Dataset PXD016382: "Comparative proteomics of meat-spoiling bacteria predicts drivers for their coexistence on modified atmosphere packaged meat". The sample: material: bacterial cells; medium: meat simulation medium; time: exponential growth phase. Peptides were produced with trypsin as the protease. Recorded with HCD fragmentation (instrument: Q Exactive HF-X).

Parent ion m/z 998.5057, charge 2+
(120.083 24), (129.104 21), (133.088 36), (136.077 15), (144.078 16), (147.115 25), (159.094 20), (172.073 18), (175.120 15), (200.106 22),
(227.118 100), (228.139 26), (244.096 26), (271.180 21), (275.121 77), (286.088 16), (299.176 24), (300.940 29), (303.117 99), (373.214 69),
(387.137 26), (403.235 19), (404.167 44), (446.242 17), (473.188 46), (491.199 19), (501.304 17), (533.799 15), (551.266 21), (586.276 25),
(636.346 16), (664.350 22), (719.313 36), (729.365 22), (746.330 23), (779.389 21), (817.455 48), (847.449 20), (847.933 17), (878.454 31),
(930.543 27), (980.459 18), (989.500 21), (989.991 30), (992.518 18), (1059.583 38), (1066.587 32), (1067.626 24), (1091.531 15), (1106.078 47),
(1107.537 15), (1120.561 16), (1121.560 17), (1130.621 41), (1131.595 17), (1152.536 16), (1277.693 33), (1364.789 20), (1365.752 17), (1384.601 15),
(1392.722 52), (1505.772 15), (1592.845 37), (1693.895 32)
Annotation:
147.115,y1 +K
373.214,y3 +PE
817.455,y7
930.543,y8 +I
1059.583,y9 +E
1130.621,y10 +A
1277.693,y11 +F
1392.722,y12 +D
1592.845,y14 +SL
1693.895,y15 +T
847.449,y15^2+
172.073,b1 +(+57.02)-N
303.117,b2 +M
404.167,b3 +T
491.199,b4 +S
719.313,b6 +LD
129.104,y1-18
286.088,b2-17
387.137,b3-17
473.188,b4-18
586.276,b5-18
144.078,a1
275.121,a2
989.500,precursor-18^2+
989.991,precursor-17^2+
120.083,imm(F)
Peptide matches:
1) (+57.02)-NMTSLDFAEITTNKPEK | 90%
Chemical formula: C85H138N22O31S
Monoisotopic mass: 1994.9619 Da
Precursor error: +17.5 ppm
Intensity explained: 52%
Protein's organism: Brochothrix thermosphacta
Neutral mass: 1994.997 Da